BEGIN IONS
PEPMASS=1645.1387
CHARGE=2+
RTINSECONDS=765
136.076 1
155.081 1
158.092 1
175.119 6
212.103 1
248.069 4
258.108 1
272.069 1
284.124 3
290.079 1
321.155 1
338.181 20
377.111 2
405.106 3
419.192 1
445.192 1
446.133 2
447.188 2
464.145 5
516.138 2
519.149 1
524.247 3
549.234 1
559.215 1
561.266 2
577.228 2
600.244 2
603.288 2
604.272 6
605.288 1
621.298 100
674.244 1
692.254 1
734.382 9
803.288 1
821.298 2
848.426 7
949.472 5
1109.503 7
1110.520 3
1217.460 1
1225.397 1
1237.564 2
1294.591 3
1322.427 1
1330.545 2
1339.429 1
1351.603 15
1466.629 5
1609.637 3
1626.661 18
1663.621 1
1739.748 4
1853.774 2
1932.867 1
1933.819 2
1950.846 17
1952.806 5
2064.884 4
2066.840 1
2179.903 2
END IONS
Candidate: SC[Carbamidomethyl]TDIDEC[Carbamidomethyl]EDNPNIC[Carbamidomethyl]DGGQC[Carbamidomethyl]TNIPGEYR
Estimated confidence: 99%
Modifications: carbamidomethylation on C2, carbamidomethylation on C8, carbamidomethylation on C15 and carbamidomethylation on C20
Chemical formula: C128H197N39O55S4
Matched intensity: 93%
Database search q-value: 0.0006
From protein: Fibrillin-1 (FBN1, P35555)
Residues: 1235-1262
Organism: Homo sapiens
Order not fixed by the main ion series: S1-C2, T3-D4, C8-E9, G25-E26
Peak annotations:
621.298	y5
338.181	y2
1626.661	y14
1950.846	y17
1351.603	y12
734.382	y6
1109.503	y9
848.426	y7
604.272	y5-NH3
175.119	y1
949.472	y8
1466.629	y13
464.145	b4
1739.748	y15
2064.884	y18
248.069	b2
524.247	y4
284.124	PGE internal
405.106	DEC[Carbamidomethyl] internal
1294.591	y11
1609.637	y14-NH3
1933.819	y17-NH3
447.188	PGEY internal
377.111	C[Carbamidomethyl]TD internal
1853.774	y16
446.133	b4-H2O
603.288	y5-H2O
1237.564	y10
577.228	b5
2179.903	y19
821.298	b7
600.244	PNIC[Carbamidomethyl]D internal
519.149	C[Carbamidomethyl]EDN internal
803.288	b7-H2O
136.076	imm(Y)
692.254	b6
1225.397	b10
1339.429	b11
321.155	y2-NH3
549.234	a5
212.103	NP internal
158.092	y1-NH3
445.192	TDID internal
155.081	PG internal
272.069	EC[Carbamidomethyl]-H2O internal
290.079	EC[Carbamidomethyl] internal
1663.621	b14
559.215	b5-H2O
674.244	b6-H2O

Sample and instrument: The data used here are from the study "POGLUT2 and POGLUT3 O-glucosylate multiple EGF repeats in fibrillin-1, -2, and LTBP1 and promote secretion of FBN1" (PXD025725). The sample was taken from Homo sapiens. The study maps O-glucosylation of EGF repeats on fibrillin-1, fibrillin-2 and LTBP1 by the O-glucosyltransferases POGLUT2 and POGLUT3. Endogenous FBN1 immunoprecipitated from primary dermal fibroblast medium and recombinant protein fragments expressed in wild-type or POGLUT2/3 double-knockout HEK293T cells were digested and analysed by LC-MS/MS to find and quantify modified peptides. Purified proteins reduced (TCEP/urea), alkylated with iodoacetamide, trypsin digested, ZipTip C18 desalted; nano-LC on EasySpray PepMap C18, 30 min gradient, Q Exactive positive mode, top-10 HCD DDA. Recorded for this sample: strain: HEK293T; material: recombinant protein purified from conditioned medium; genotype: wild type; protein: FBN1 N-terminal fragment. enzyme=trypsin. Mass spectrometer Q Exactive, fragmentation HCD.